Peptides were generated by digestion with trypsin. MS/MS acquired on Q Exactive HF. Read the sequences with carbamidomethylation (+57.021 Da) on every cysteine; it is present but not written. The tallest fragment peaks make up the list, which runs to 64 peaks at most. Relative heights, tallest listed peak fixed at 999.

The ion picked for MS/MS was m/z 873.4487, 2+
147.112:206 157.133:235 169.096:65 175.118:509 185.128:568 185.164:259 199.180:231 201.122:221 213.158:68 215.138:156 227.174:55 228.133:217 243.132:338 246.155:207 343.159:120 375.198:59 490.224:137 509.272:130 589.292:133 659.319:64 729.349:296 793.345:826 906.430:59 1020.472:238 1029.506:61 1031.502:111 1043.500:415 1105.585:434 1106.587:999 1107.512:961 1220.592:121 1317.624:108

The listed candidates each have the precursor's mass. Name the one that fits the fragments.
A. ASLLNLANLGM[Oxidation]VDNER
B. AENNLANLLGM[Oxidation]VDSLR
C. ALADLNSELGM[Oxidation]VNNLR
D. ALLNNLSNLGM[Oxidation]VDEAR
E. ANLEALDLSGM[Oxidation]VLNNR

The answer is D. Matched b and y ions: 1 for A, 1 for B, 2 for C, 11 for D and 2 for E.

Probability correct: 99%
Identified fragments: 175.118 y1, 246.155 y2, 375.198 y3, 490.224 y4, 589.292 y5, 793.345 y7, 906.430 y8, 1020.472 y9, 1107.512 y10, 1220.592 y11, 185.128 b2, 729.349 y7-CH4SO, 1043.500 y10-CH4SO, 509.272 b5-NH3, 157.133 a2, 199.180 internal LL-CO, 201.122 internal LS, 227.174 internal LL, 228.133 internal LN